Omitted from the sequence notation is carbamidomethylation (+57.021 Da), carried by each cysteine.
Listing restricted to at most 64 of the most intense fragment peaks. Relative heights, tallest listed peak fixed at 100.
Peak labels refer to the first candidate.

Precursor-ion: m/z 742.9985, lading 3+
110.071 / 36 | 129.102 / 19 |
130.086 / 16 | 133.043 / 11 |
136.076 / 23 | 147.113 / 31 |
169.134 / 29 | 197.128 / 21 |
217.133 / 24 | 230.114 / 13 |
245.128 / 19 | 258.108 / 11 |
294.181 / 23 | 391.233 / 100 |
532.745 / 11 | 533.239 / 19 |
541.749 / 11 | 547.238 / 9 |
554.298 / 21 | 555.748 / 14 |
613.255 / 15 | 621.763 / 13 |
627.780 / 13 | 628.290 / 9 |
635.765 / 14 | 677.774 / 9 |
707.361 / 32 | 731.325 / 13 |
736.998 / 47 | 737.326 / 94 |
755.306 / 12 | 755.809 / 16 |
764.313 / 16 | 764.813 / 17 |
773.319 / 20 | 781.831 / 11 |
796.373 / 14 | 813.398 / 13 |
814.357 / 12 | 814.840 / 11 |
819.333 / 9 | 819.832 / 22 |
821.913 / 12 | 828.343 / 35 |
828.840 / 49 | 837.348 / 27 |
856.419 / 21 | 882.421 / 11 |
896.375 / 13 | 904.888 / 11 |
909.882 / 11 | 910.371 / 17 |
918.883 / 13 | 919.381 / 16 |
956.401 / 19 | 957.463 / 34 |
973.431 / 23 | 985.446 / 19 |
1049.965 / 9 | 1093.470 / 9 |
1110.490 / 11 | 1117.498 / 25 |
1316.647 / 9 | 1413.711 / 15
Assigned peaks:
110.071 imm H
129.102 y1-H2O
130.086 y1-NH3
133.043 imm C(cam)
136.076 imm Y
147.113 y1
217.133 int PF-CO
230.114 a2
245.128 int PF
258.108 b2
294.181 y2
391.233 y3
547.238 b9-NH3(2+)
554.298 y4
555.748 b9(2+)
627.780 y10(2+)
635.765 b10(2+)
677.774 b11-NH3(2+)
736.998 p-H2O(3+)
737.326 p-NH3(3+)
764.313 b13-H2O(2+)
764.813 b13-NH3(2+)
773.319 b13(2+)
796.373 b7-NH3
813.398 b7
828.343 b14-H2O(2+)
828.840 b14-NH3(2+)
837.348 b14(2+)
856.419 y7
909.882 b15-H2O(2+)
910.371 b15-NH3(2+)
918.883 b15(2+)
919.381 b15(2+) isotope
956.401 b8-NH3
957.463 y8
973.431 b8
985.446 y16(2+)
1049.965 y17(2+)
1093.470 b9-NH3
1110.490 b9
1117.498 y9
Plausible peptides: {"QEAARAWCHCTSSQYPFK": 0.99}
Mass error: +0.1 ppm
Bond coverage: 12 of 17
Neutral mass: 2225.974 Da
Residues the ladder does not order: A3-W7

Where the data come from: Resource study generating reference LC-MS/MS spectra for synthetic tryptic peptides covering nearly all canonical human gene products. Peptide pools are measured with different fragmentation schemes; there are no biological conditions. Sample details: run type: standard. Fragmented by HCD. The sample consists of synthetic peptides.